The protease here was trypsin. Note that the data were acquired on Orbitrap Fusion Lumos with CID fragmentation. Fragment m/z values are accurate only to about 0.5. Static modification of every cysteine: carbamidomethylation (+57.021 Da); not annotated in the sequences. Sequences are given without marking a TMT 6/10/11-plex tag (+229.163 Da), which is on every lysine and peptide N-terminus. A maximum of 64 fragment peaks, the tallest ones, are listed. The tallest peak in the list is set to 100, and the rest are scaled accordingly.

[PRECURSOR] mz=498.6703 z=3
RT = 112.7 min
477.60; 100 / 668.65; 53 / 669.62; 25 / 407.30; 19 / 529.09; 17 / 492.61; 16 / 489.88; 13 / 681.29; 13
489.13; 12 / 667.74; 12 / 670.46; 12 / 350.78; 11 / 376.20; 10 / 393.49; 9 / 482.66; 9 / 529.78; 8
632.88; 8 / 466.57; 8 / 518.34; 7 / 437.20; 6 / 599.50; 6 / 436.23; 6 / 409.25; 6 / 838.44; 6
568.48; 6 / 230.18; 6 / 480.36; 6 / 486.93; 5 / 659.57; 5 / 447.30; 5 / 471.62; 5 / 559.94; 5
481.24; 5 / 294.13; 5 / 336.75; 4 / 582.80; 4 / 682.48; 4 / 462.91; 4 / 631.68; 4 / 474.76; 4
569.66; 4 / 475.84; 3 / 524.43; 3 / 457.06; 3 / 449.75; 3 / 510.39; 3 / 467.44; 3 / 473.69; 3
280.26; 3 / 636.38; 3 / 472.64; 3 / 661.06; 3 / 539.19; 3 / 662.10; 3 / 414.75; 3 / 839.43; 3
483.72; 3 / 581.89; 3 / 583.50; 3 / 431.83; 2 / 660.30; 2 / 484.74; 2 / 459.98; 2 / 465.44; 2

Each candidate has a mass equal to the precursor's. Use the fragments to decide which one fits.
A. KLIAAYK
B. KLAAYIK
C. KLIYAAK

Answer: C
Ion types: b and y; matched: 7 for A, 5 for B and 10 for C.

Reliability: 99%
Peak identities: 350.78 (b_2^2); 376.20 (y_1); 407.30 (b_3^2); 447.30 (y_2); 489.13 (b_4^2); 492.61 (precursor-18^3); 518.34 (y_3); 681.29 (y_4)